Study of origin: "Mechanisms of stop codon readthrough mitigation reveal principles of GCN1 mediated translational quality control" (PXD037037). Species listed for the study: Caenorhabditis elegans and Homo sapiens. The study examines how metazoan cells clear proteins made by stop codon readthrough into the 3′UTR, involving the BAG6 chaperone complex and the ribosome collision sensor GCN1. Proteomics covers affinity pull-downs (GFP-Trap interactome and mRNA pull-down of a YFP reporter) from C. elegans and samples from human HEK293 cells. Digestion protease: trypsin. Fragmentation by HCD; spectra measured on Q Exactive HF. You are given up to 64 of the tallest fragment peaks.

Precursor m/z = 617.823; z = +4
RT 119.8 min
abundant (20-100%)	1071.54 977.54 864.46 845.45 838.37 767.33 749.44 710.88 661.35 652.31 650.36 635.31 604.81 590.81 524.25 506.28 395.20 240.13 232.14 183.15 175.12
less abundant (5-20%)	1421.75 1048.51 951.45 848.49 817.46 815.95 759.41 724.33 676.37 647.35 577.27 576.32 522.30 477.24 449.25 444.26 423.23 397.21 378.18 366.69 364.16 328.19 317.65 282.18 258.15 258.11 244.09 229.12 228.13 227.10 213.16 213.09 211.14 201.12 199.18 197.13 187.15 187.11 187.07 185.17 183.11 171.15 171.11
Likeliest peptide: RYSVEPLPEHLVPIADQEYGR
Chance of being right: 0.99
Monoisotopic mass: 2467.2496 Da | Explained intensity: 61% | Bonds covered: 14 of 20 | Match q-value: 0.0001 | Organism: Caenorhabditis elegans | Order not shown by the fragments: R1-E5, P8-H10
Labelled peaks: 175.12 [y1] | 183.15 [internal-PL-CO] | 185.17 [internal-LV-CO] | 187.07 [internal-AD] | 187.11 [internal-SV] | 197.13 [internal-VP] | 201.12 [internal-VE-CO] | 211.14 [internal-PL] | 213.16 [internal-LV] | 227.10 [internal-EP] | 229.12 [internal-VE] | 232.14 [y2] | 244.09 [internal-DQ] | 258.11 [internal-QE] | 282.18 [internal-PIA] | 317.65 [y5-H2O++] | 364.16 [internal-PEH] | 366.69 [b6++] | 378.18 [y3-NH3] | 395.20 [y3] | 397.21 [internal-PIAD] | 477.24 [internal-LPEH] | 524.25 [y4] | 604.81 [b10++] | 635.31 [b5] | 652.31 [y5] | 661.35 [b11++] | 710.88 [b12++] | 759.41 [b13++] | 767.33 [y6] | 815.95 [b14++] | 817.46 [a7] | 838.37 [y7] | 845.45 [b7] | 951.45 [y8] | 1048.51 [y9]